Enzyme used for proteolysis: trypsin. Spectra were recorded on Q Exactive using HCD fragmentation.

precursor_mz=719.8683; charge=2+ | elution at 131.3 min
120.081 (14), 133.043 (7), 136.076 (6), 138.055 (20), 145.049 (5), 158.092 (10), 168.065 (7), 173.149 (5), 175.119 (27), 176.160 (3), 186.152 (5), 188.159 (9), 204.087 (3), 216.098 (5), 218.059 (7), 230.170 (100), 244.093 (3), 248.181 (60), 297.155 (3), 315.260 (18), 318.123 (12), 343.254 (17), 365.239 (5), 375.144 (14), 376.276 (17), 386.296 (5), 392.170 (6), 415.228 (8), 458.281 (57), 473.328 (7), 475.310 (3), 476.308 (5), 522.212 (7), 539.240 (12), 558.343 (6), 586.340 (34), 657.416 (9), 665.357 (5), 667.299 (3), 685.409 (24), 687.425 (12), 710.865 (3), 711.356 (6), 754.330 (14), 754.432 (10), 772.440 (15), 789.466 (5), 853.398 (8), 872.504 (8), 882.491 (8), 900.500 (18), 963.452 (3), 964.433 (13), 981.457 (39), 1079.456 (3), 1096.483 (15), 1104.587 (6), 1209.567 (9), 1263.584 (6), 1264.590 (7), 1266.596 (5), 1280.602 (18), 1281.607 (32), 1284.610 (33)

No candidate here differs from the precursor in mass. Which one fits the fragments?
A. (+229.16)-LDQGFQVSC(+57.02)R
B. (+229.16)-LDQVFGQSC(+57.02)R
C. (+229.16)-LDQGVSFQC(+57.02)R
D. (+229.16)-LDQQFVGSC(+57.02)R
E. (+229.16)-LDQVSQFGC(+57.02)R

The answer is E. Looking at matched b and y ions, we get 8 for A, 10 for B, 8 for C, 8 for D and 15 for E.

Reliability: 0.99
Peak assignments:
mz,ion
230.17,intact tag
458.28,b2
981.46,y8
586.34,b3
175.12,y1
685.41,b4
315.26,a1
900.50,b6
343.25,b1
1096.48,y9
772.44,b5
120.08,Imm-F
375.14,y3-17
754.33,y6
964.43,y8-17
539.24,y4
318.12,y2-17
158.09,y1-17
754.43,b5-18
657.42,a4
872.50,a6
853.40,y7
882.49,b6-18
218.06,internal GC(+57.02)
522.21,y4-17
133.04,Imm-C(cam)
711.36,prec-17(2+)
558.34,a3
1104.59,b8
392.17,y3
216.10,internal SQ
710.87,prec-18(2+)
244.09,internal DQ
963.45,y8-18
667.30,y5
1079.46,y9-17